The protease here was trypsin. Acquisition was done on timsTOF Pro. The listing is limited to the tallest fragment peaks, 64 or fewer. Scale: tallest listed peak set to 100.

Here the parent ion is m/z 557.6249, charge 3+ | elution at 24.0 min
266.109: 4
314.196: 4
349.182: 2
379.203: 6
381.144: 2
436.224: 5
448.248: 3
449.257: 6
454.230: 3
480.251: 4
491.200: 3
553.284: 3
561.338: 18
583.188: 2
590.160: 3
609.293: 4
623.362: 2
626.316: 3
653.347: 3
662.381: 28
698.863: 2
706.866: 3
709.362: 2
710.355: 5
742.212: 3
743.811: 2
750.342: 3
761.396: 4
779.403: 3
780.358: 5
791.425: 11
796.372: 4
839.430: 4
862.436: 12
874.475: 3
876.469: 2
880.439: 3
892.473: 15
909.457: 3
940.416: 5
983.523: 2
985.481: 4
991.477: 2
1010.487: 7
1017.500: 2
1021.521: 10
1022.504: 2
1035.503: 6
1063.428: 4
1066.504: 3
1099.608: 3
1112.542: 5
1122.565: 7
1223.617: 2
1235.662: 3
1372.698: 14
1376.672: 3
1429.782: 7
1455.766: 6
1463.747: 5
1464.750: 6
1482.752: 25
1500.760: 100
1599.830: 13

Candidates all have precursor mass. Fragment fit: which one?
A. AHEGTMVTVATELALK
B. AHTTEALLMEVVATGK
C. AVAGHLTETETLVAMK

Best fit: C
Matched b and y ions by option: 1 for A, 1 for B and 14 for C.

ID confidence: 99%
Annotated peaks:
- y14, 1500.76
- y6, 662.38
- y14-H2O, 1482.75
- y5, 561.34
- y8, 892.47
- y12, 1372.70
- y15, 1599.83
- b9-H2O, 862.44
- y7, 791.43
- y9, 1021.52
- y10, 1122.57
- internal-AGHL, 379.20
- b5, 436.22
- b8-H2O, 761.40
- y11, 1235.66
- b9, 880.44
- y8-H2O, 874.48
- y13-NH3++, 706.87
- b8, 779.40
- y4, 448.25
- b10-H2O, 991.48
- y3, 349.18
- b12, 1223.62